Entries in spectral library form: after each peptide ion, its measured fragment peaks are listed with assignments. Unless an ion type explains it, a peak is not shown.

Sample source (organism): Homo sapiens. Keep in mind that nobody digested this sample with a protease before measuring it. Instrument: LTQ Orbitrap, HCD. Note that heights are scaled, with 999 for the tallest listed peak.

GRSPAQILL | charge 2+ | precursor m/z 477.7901
132.102 86 y1
227.175 59 y2-H2O
245.185 211 y2
290.644 25 b6-NH3++
299.158 179 b6++
346.694 24 b7-H2O++
347.186 95 b7-NH3++
355.699 220 b7++
412.241 60 b8++
469.251 63 b5
569.313 26 a6
597.309 648 b6
682.398 258 a7
693.364 17 b7-NH3
710.392 999 b7
795.483 37 a8
823.476 168 b8
Reliability: confident

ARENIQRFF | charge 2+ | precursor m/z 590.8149
120.080 660 imm(F)
166.085 248 y1
211.118 447 b2-NH3
228.144 250 b2
313.153 266 y2
426.226 277 b7-NH3++
434.740 999 b7++
508.274 414 b8++
546.783 350 y8-NH3++
582.304 634 precursor-NH3++
584.315 396 b5
597.310 441 y4
712.373 268 b6
824.436 494 y6
851.448 629 b7-NH3
953.479 577 y7
Reliability: confident

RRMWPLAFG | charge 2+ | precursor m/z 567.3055
120.080 651 imm(F)
159.091 191 imm(W)
219.113 187 internal-AF
223.107 711 y2
355.680 331 b5-NH3++
364.193 149 b5++
412.220 164 b6-NH3++
420.736 527 b6++
447.740 344 b7-NH3++
456.254 999 b7++
504.282 262 y5
529.788 846 b8++
558.303 145 precursor-H2O++
558.793 570 precursor-NH3++
613.301 292 b4-NH3
823.438 485 b6-NH3
894.475 946 b7-NH3
911.500 273 b7
Reliability: confident